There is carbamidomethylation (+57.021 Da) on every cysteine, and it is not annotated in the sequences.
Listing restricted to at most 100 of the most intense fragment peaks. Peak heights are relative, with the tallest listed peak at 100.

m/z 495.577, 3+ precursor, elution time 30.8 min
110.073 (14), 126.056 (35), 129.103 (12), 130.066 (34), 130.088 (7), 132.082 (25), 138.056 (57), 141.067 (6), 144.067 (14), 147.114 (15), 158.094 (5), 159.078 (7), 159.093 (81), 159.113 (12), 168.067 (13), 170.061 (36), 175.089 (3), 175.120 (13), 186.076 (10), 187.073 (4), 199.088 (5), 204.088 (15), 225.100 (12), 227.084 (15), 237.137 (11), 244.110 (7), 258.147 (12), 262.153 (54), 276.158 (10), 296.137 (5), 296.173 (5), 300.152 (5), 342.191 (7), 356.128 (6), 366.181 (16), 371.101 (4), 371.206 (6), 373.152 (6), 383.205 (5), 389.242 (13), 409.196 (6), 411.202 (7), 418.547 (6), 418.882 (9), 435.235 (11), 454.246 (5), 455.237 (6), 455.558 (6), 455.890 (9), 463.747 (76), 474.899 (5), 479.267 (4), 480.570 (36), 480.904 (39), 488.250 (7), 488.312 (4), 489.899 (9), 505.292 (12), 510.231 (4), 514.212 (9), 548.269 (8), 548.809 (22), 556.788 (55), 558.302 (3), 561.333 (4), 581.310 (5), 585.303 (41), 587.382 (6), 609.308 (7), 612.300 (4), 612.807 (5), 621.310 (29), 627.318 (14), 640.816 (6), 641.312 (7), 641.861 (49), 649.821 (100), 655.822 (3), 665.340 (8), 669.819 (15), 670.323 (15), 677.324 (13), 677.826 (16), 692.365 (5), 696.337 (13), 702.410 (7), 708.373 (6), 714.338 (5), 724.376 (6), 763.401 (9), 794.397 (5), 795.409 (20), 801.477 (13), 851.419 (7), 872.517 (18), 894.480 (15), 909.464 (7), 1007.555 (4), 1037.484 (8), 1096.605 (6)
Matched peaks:
- 175.120: y1
- 262.153: y2
- 488.250: y4
- 585.303: y5
- 371.206: y6²⁺
- 435.235: y7²⁺
- 463.747: y8²⁺
- 556.788: y9²⁺
- 621.310: y10²⁺
- 649.821: y11²⁺
- 244.110: b2
- 373.152: b3
- 158.094: y1-NH3
- 724.376: y6-NH3
- 909.464: y8-NH3
- 455.237: y8-NH3²⁺
- 548.269: y9-NH3²⁺
- 612.300: y10-H2O²⁺
- 640.816: y11-H2O²⁺
- 641.312: y11-NH3²⁺
- 489.899: p-NH3³⁺
- 342.191: GQR internal
- 159.093: imm W
- 612.807: y10-H2O²⁺ 13C
Proposed peptide: WGEWGQRPPESR
Certainty: high, 99%
PTMs: none
Theoretical neutral mass: 1483.6957 Da
Explained intensity: 38%
From protein: Perilipin-5 (PLIN5, Q00G26)
Neutral mass: 1483.709 Da
Residues whose order the peaks leave open: P9-E10

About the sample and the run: Sampled organism(s): Homo sapiens. The method of fragmentation was HCD.